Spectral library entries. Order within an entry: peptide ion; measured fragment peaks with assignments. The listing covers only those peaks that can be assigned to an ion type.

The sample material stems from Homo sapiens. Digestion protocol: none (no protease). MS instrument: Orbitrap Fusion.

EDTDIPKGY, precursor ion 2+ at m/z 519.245
102.055 6 a1
136.076 6 imm Y
182.081 5 y1
217.082 17 a2
227.066 17 b2-H2O
245.077 8 b2
283.176 8 PKG internal
314.099 3 DTD-H2O internal
328.114 11 b3-H2O
332.109 2 DTD internal
339.240 3 IPK internal
367.198 27 y3
396.261 2 IPKG internal
443.141 13 b4-H2O
446.240 2 y4-H2O
461.152 3 b4
464.251 100 y4
577.335 18 y5
692.363 6 y6
793.407 5 y7
ID confidence: 99%

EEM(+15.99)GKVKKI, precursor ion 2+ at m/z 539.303
102.055 19 a1
231.098 41 a2
241.082 22 b2-H2O
243.171 17 y2-NH3
259.093 20 b2
260.197 68 y2
333.159 18 M(+15.99)GK internal
356.266 14 KVK internal
388.118 48 b3-H2O
388.292 34 y3
445.139 16 b4-H2O
487.361 17 y4
573.235 17 b5-H2O
626.315 24 b6-CH4SO
672.303 52 b6-H2O
672.477 47 y6
690.314 22 b6
755.515 65 y7-CH4SO
800.399 25 b7-H2O
818.406 14 b7
819.514 65 y7
882.505 89 b8-CH4SO
928.491 65 b8-H2O
930.546 19 y8-H2O
946.503 100 b8
1077.603 82 prec
ID confidence: 99%

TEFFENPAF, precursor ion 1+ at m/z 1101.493
203.104 17 a2
231.098 100 b2
237.125 10 y2
283.140 17 NPA internal
334.175 65 y3
378.167 59 b3
391.162 14 FEN internal
424.187 13 EFF internal
448.222 10 y4
525.235 16 b4
ID confidence: 99%

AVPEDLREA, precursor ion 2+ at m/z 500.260
143.118 24 a2
171.113 7 b2
199.108 19 PE-CO internal
201.087 3 y2-H2O
227.103 8 PE internal
270.193 1 LR internal
342.129 9 PED internal
358.171 3 y3-NH3
375.199 4 y3
382.209 1 b7-H2O²⁺
406.201 4 y7-H2O²⁺
415.207 43 y7²⁺
488.283 87 y4
514.264 3 EDLR internal
603.310 56 y5
611.316 3 PEDLR internal
714.344 8 y6-H2O
732.353 100 y6
829.406 68 y7
ID confidence: 99%